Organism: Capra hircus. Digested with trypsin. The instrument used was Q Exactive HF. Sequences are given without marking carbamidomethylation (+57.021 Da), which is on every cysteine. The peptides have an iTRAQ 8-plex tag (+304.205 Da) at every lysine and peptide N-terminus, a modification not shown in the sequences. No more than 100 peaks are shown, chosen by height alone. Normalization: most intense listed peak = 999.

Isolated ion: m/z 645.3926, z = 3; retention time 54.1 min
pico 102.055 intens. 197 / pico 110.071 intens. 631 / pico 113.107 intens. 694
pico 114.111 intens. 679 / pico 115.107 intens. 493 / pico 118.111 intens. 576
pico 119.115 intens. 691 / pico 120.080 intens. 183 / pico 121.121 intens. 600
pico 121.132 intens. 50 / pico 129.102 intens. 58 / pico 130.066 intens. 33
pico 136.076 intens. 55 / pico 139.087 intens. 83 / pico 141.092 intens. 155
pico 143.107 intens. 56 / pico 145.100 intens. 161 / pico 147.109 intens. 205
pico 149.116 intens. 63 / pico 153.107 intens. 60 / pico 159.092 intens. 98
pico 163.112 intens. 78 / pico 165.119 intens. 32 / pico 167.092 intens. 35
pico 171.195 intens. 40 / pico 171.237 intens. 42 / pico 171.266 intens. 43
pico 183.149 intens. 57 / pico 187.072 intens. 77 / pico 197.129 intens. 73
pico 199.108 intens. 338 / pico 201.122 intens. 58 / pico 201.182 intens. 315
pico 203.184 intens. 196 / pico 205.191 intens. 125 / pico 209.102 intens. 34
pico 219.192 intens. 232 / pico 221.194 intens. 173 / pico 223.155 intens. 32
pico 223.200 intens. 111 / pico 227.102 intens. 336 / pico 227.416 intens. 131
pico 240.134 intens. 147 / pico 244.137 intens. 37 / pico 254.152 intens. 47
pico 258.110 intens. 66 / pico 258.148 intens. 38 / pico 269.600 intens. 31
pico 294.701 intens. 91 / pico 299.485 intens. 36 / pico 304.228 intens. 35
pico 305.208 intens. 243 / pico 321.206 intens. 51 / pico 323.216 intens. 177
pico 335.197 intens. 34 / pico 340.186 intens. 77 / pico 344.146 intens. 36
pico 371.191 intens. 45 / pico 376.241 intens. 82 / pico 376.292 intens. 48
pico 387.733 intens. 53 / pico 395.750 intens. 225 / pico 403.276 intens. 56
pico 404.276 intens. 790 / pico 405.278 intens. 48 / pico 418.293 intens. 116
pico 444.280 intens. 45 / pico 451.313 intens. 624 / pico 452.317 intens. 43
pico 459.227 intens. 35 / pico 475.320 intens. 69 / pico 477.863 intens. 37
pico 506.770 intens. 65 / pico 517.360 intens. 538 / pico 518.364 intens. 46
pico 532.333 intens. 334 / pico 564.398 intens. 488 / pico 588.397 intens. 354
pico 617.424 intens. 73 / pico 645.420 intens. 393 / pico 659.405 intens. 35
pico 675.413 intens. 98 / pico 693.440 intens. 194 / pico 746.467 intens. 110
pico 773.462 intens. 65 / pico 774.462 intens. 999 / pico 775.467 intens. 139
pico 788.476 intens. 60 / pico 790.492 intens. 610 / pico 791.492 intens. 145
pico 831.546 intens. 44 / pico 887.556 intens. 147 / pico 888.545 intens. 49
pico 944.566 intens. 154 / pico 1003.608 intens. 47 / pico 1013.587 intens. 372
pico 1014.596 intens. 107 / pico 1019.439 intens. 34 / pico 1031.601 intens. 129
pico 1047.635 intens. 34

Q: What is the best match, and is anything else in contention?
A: VIAGELGSLPELK [secure]

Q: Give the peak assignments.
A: 451.313 (y1), 564.398 (y2), 693.440 (y3), 790.492 (y4), 395.750 (y4++), 1047.635 (y7), 404.276 (b1), 517.360 (b2), 588.397 (b3), 774.462 (b5), 887.556 (b6), 944.566 (b7), 1031.601 (b8), 773.462 (y4-NH3), 1013.587 (b8-H2O), 746.467 (a5), 1003.608 (a8), 187.072 (int(GE)), 199.108 (int(PE-CO)), 201.122 (int(SL)), 227.102 (int(PE)), 340.186 (int(LPE)), 371.191 (int(IAGE)), 102.055 (imm. E), 305.208 (whole tag), 113.107 (reporter), 114.111 (reporter), 115.107 (reporter), 118.111 (reporter), 119.115 (reporter), 121.121 (reporter), 405.278 (b1 iso1), 452.317 (y1 iso1), 518.364 (b2 iso1), 775.467 (b5 iso1), 791.492 (y4 iso1), 1014.596 (b8-H2O iso1)

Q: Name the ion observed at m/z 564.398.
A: The peak at m/z 564.398 is assigned to y2, which represents the last 2 residues (LK), charge 1+.

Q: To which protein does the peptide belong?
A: Leucine--tRNA ligase, cytoplasmic (LARS1, A0A452ENN3), residues 971 to 983; it is shared, with other genes numbering 6.